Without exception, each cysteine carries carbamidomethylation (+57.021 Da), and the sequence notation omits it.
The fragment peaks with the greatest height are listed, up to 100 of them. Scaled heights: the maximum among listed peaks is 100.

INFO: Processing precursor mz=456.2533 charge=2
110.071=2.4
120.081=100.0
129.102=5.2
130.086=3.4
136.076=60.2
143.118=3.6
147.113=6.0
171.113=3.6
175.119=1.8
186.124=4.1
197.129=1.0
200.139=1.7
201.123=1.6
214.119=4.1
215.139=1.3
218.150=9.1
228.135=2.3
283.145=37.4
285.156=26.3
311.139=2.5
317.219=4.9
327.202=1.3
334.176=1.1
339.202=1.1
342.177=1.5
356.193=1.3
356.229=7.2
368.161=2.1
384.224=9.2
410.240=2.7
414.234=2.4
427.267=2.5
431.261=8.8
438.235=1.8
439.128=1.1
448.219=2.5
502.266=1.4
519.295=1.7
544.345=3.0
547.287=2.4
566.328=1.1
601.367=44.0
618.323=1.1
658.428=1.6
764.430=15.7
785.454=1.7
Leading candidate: FYGINVAK [0.99]
Elemental formula: C44H66N10O11; Calculated monoisotopic mass: 910.4913 Da; Bonds covered: 7 of 7; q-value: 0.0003; Source protein: Stage 0 sporulation protein A homolog (GQ588_07915, A0A857DGW4); Protein positions: 27-34; Order not shown by the fragments: none
Interpreted peaks:
immonium F 120.081
y1-H2O 129.102
y1-NH3 130.086
immonium Y 136.076
internal-GI-CO 143.118
y1 147.113
internal-GI 171.113
internal-NV-CO 186.124
y2-H2O 200.139
y2-NH3 201.123
internal-NV 214.119
y2 218.150
internal-IN 228.135
a2 283.145
internal-GIN 285.156
b2 311.139
y3 317.219
internal-INV 327.202
internal-YGI 334.176
b3 368.161
internal-GINV 384.224
y4-NH3 414.234
y4 431.261
internal-YGIN 448.219
y5 544.345
y6 601.367
y7 764.430

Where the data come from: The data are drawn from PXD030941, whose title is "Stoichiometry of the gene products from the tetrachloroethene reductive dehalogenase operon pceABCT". The analysed material came from Dehalobacter restrictus. The protein sample was treated with trypsin for digestion. Spectra from Orbitrap Exploris 480, fragmentation method HCD.